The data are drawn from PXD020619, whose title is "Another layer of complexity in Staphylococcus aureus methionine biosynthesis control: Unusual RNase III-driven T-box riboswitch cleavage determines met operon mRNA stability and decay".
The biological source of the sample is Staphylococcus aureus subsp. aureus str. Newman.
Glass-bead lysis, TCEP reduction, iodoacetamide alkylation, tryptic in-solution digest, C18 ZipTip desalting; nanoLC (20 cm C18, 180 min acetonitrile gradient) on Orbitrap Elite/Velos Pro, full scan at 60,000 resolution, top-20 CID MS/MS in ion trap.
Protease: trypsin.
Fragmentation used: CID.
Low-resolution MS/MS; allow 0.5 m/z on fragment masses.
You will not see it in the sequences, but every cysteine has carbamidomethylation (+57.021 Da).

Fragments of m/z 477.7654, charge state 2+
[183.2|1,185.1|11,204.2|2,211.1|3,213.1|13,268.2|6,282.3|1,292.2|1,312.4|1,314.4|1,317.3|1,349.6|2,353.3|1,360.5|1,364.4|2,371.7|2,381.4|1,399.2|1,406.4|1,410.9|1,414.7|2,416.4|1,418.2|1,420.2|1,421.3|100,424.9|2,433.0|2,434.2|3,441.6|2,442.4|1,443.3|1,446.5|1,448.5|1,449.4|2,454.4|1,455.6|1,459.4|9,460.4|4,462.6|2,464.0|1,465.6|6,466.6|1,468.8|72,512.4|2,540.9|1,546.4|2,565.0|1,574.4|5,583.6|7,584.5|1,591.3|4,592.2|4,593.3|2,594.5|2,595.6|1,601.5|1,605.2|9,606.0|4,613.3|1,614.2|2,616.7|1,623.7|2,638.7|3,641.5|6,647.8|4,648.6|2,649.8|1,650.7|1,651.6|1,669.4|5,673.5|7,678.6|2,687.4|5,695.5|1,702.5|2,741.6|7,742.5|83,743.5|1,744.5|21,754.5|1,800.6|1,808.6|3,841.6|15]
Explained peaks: a2 at 185.1 | b2 at 213.1 | y2 at 268.2 | y7++ at 421.3 | prec-H2O++ at 468.8 | y4 at 512.4 | y5 at 641.5 | b6-H2O at 669.4 | b6 at 687.4 | y6 at 742.5 | y6 M+1 at 743.5 | y7 at 841.6
Peptide candidates:
1. IVTEEDLK[+8.0142] - 99%
Modified residues: a heavy SILAC label on K8
Formula: C35[13C]6H71N7[15N]2O16
Calculated mass: 953.5161 Da
Mass error: +0.2 ppm
Explained intensity: 64%
Protein: Uncharacterized protein (NWMN_1645, A0A0H3K8U0)
Location: 123-130